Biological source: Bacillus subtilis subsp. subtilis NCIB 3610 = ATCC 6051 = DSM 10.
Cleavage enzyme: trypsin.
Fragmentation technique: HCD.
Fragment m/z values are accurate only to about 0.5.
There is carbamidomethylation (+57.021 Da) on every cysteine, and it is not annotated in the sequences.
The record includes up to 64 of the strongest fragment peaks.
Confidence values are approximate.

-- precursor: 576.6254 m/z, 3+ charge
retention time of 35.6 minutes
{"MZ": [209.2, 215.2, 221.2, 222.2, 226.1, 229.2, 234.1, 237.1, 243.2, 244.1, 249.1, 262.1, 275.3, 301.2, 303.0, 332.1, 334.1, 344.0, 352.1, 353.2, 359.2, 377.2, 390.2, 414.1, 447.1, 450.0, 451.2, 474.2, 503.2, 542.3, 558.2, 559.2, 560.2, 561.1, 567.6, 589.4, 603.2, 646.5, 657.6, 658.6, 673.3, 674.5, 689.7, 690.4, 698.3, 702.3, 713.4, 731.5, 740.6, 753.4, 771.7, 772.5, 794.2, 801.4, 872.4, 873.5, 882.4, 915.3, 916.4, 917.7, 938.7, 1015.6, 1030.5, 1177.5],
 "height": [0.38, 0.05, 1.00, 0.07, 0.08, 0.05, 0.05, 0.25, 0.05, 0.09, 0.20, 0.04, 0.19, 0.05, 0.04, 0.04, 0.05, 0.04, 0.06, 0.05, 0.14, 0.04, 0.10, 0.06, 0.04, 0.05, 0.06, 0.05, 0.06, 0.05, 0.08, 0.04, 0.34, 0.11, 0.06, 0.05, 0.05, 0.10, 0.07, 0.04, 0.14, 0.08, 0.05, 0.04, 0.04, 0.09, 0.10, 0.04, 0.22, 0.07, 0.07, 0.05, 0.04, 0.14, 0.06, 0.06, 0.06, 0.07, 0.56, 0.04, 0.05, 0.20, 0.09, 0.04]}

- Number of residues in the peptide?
  A total of 15 residues.

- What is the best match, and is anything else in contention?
  TFTSNFDNQIGLDKK
Estimated probability: 0.99
Other candidates: n/a

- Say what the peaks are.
  221.2 a2+, 560.2 y5+, 740.6 y13++, 249.1 b2+, 275.3 y2+, 673.3 y6+, 801.4 y7+, 561.1 y5+ M+1, 390.2 y3+, 646.5 y11++, 1030.5 y9+, 503.2 y4+, 689.7 y12++, 542.3 y5-H2O+, 589.4 y10++, 1177.5 y10+, 332.1 b3-H2O+, 698.3 b6+

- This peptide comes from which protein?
  Uncharacterized metallophosphoesterase-like protein YydB (yydB, Q45600), residues 353 to 367.